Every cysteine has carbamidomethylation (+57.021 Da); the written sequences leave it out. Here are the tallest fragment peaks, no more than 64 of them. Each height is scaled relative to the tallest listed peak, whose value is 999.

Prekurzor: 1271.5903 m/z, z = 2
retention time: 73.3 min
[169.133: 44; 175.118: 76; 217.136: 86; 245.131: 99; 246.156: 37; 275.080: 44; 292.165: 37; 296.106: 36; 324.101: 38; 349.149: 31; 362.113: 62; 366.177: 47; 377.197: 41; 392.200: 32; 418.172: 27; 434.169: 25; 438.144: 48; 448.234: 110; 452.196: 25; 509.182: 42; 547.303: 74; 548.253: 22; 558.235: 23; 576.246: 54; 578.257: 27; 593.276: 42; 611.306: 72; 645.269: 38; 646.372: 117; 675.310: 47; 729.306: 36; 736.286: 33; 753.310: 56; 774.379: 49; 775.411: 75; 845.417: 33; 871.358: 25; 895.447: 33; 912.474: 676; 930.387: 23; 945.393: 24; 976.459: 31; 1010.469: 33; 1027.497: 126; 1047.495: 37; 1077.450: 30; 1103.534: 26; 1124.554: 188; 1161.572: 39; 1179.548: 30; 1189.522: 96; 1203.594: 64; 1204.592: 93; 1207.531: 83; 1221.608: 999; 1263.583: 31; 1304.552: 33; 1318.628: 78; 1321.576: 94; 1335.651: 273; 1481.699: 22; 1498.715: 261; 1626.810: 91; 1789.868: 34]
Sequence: LMFSNCYKYNPPDHEVVAMAR (near certain, 99%)
Chemical formula: C112H168N30O32S3
Theoretical neutral mass: 2541.1603 Da
Mass error: +2.3 ppm
Bond coverage: 18 of 20
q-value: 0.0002
Marked peaks:
y1+: 175.118
a2+: 217.136
b2+: 245.131
y2+: 246.156
int(NC): 275.080
int(YK): 292.165
int(CY-CO): 296.106
int(CY): 324.101
int(FSN): 349.149
int(SNC): 362.113
int(HEV): 366.177
y3+: 377.197
b3+: 392.200
int(NCY): 438.144
y4+: 448.234
int(CYK): 452.196
int(FSNC): 509.182
y5+: 547.303
b5-NH3+: 576.246
int(PDHEV): 578.257
b5+: 593.276
y11++: 611.306
y6+: 646.372
int(PPDHEV): 675.310
b6-NH3+: 736.286
b6+: 753.310
y7+: 775.411
y15++: 895.447
y8+: 912.474
y9-NH3+: 1010.469
y9+: 1027.497
y10+: 1124.554
b9-H2O+: 1189.522
y11-H2O+: 1203.594
y11-NH3+: 1204.592
b9+: 1207.531
y11+: 1221.608
b10-NH3+: 1304.552
y12-NH3+: 1318.628
b10+: 1321.576
y12+: 1335.651
y13-NH3+: 1481.699
y13+: 1498.715
y14+: 1626.810
y15+: 1789.868

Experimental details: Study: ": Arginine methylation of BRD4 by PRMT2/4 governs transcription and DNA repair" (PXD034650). Sampled organism(s): Homo sapiens. Sample details: strain: HEK293T; material: Myc-BRD4 immunoprecipitate gel band; genotype: overexpression of Myc-BRD4. The sample was digested using trypsin. Spectra were acquired by HCD fragmentation; the instrument was Orbitrap Fusion Lumos.